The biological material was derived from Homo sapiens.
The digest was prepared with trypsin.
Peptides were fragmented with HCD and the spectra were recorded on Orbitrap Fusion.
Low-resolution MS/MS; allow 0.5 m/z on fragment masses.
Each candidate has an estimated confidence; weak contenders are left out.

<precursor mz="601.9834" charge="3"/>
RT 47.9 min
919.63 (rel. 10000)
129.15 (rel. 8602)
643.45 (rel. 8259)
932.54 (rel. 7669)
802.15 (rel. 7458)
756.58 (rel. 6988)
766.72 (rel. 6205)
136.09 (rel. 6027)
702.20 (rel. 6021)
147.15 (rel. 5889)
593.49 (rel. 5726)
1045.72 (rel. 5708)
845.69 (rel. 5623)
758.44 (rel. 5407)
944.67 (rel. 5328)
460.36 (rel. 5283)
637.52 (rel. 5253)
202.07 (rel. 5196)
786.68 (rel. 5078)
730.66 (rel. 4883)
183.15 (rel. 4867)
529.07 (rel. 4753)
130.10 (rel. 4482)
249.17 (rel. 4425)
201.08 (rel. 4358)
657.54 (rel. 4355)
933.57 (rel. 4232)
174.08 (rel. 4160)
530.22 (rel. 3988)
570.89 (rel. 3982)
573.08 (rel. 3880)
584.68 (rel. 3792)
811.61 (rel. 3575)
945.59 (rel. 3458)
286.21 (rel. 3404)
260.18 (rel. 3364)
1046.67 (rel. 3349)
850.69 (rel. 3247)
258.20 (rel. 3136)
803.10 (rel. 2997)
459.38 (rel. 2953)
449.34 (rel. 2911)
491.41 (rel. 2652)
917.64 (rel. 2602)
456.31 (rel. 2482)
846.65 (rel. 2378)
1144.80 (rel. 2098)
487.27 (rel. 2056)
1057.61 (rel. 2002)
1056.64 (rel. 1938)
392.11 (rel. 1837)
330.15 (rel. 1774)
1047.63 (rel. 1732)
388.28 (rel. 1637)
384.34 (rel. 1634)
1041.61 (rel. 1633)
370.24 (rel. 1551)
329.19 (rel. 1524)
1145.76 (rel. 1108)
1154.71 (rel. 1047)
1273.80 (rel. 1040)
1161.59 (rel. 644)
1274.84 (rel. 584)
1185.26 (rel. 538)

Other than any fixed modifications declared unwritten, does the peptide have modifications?
No modifications to list.

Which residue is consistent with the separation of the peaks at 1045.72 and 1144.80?
Difference 99.08, in line with valine (V) (residue mass 99.07).

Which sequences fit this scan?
{"NSAEEEVLSSEKQLIK": 0.98}

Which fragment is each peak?
129.15	y1-H2O
147.15	y1
174.08	a2
202.07	b2
260.18	y2
573.08	y10++
637.52	y11++
702.20	y12++
758.44	y6
766.72	y13++
802.15	y14++
845.69	y15++
932.54	y8
933.57	y8 13C
1045.72	y9
1046.67	y9 13C
1144.80	y10
1145.76	y10 13C
1273.80	y11
1274.84	y11 13C